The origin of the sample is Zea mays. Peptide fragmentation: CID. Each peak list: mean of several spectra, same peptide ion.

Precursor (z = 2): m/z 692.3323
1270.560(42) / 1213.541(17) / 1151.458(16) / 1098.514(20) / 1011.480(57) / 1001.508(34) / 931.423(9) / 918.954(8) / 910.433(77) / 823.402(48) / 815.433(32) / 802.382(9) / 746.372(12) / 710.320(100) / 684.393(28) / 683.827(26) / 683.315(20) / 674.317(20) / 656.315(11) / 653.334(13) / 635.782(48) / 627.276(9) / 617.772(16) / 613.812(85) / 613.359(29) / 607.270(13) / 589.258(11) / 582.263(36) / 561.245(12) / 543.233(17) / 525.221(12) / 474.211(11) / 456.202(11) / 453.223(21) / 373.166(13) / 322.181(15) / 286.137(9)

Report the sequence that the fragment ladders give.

Converting the precursor at m/z 692.3323 (2+) to neutral mass gives 1382.650 Da.

y ladder as read from the C-terminus, with water plus a proton (19.018) as the base:
y2 322.181: +303.163 = a gap that may be F + R (this step gives no order)
y3 453.223: +131.042 = M
y4 582.263: +129.040 = E
y5 710.320: +128.057 = Q
y6 823.402: +113.082 = L/I
y7 910.433: +87.031 = S
y8 1011.480: +101.047 = T
y9 1098.514: +87.034 = S
y10 1213.541: +115.027 = possibly D
y11 1270.560: +57.019 = G
Mass difference, last y ion to MH+: 113.10 = L/I

b series from the N-terminal end, starting value H+ (1.007):
b ion 286.137: +285.130 = a gap that may be E + R, or V + W (this step gives no order)
b ion 373.166: +87.029 = S
b ion 474.211: +101.045 = T
b ion 561.245: +87.034 = S
b ion 674.317: +113.072 = L/I
b ion 802.382: +128.065 = Q
b ion 931.423: +129.041 = E
From the last b ion to the whole peptide (MH+, less water): 434.22 = unidentified residues

These singly charged ions give only part of the sequence: LG[115.027 Da]STSLQEM[303.163 Da]. L = Leu or Ile.

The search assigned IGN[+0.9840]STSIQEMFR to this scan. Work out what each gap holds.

The gap of 115.027 is N[+0.9840], calculated 115.027.
The gap of 303.163 is FR, calculated 303.170.
Whole peptide: calculated 1382.650 Da, measured 1382.650.

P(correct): 99%
Fragment annotation:
* 286.137 = b3
* 322.181 = y2
* 373.166 = b4
* 453.223 = y3
* 456.202 = b5-18
* 474.211 = b5
* 543.233 = b6-18
* 561.245 = b6
* 582.263 = y4
* 607.270 = y10^2
* 627.276 = y11-17^2
* 635.782 = y11^2
* 656.315 = b7-18
* 674.317 = b7
* 683.315 = precursor-18^2
* 683.827 = precursor-18^2 13C
* 710.320 = y5
* 802.382 = b8
* 823.402 = y6
* 910.433 = y7
* 931.423 = b9
* 1011.480 = y8
* 1098.514 = y9
* 1213.541 = y10
* 1270.560 = y11